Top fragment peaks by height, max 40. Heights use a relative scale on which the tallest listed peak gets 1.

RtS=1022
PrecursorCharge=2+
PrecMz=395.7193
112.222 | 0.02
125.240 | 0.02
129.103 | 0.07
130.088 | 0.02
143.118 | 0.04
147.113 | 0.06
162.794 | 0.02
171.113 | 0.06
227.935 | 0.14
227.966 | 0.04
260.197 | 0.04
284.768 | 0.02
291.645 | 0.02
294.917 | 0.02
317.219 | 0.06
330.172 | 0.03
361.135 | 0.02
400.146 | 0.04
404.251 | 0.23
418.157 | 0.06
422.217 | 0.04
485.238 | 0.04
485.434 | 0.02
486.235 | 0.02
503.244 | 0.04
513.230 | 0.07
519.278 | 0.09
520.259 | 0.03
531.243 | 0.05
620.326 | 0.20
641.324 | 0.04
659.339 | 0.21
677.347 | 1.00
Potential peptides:
* IGTDSGLK, 0.99
PTMs: none | Formula: C33H59N9O13 | Theoretical neutral mass: 789.4232 Da | Mass error: +1.0 ppm | Intensity explained: 80% | Cleavages seen: 7 of 7 | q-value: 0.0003 | Observed mass: 789.424 Da | Order not shown by the fragments: none
Fragment assignments: {"147.113": "y1 +K", "260.197": "y2 +L", "317.219": "y3 +G", "404.251": "y4 +S", "519.278": "y5 +D", "620.326": "y6 +T", "677.347": "y7 +G", "171.113": "b2 +IG", "531.243": "b6", "129.103": "y1-H2O", "130.088": "y1-NH3", "659.339": "y7-H2O", "330.172": "y7-H2O 2+", "513.230": "b6-H2O", "143.118": "a2", "503.244": "a6", "361.135": "internal-GTDS"}

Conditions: The study's record names Mus musculus and Heterocephalus glaber. The sample: extract: in-gel tryptic digest. The proteins were cleaved with trypsin. For these measurements the instrument was Orbitrap Exploris 480 and fragmentation was done by HCD.